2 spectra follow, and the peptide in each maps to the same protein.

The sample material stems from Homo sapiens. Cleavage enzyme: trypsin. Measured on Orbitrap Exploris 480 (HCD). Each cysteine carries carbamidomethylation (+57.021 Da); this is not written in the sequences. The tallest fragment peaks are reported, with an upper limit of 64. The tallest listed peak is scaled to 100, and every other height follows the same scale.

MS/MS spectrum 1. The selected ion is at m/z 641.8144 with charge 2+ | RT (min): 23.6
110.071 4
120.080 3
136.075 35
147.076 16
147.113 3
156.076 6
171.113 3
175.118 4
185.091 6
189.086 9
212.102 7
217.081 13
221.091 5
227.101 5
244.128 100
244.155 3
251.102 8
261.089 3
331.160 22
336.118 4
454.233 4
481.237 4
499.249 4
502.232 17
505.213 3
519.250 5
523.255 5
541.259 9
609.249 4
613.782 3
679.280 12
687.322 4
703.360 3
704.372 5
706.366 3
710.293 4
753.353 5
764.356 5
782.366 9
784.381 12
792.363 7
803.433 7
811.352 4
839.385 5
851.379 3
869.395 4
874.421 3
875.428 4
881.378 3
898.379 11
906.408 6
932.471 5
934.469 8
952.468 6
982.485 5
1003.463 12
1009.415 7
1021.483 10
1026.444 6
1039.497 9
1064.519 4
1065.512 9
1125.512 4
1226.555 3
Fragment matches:
147.076 y1 +Q
244.128 y2 +P
331.160 y3 +S
687.322 y7
784.381 y8 +P
171.113 b2 +VA
499.249 b6
782.366 b9 +PGE
839.385 b10 +G
952.468 b11 +I
1039.497 b12 +S
227.101 y2-NH3
481.237 b6-H2O
764.356 b9-H2O
1021.483 b12-H2O
185.091 int PS
541.259 int PGEGIS
Potential peptides:
1. VASGPSPGEGISPQ: very high, 99%

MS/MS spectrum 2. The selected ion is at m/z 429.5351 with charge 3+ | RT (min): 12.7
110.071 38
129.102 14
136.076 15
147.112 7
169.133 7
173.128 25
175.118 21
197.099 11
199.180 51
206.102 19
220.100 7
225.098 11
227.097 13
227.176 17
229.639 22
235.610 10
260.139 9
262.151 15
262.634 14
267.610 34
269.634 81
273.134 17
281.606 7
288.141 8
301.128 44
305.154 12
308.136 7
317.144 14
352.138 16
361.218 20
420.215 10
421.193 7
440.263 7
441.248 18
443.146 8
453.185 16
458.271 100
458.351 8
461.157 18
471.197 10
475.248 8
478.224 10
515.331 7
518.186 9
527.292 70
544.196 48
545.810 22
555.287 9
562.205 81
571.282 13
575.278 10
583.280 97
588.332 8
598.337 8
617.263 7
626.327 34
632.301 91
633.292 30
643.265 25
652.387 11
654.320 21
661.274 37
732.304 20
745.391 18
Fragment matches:
175.118 y1 +R
262.151 y2 +S
361.218 y3 +V
458.271 y4 +P
229.639 y4++
555.287 y5 +N[Ammonia-loss]
626.327 y6 +A
301.128 b2 +HY
461.157 b3 +C
562.205 b4 +T
281.606 b4++
661.274 b5 +V
732.304 b6 +A
440.263 y4-H2O
441.248 y4-NH3
269.634 y5-NH3++
305.154 y6-NH3++
443.146 b3-H2O
544.196 b4-H2O
643.265 b5-H2O
273.134 a2
110.071 imm. H
136.076 imm. Y
Potential peptides:
1. HYCTVAN[Ammonia-loss]PVSR: high, 90%

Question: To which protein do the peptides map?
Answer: Major vault protein (MVP, Q14764).

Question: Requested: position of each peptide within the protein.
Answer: HYCTVANPVSR (57-67), VASGPSPGEGISPQ (862-875).

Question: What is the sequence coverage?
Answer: Coverage = 25/893 residues = 3%.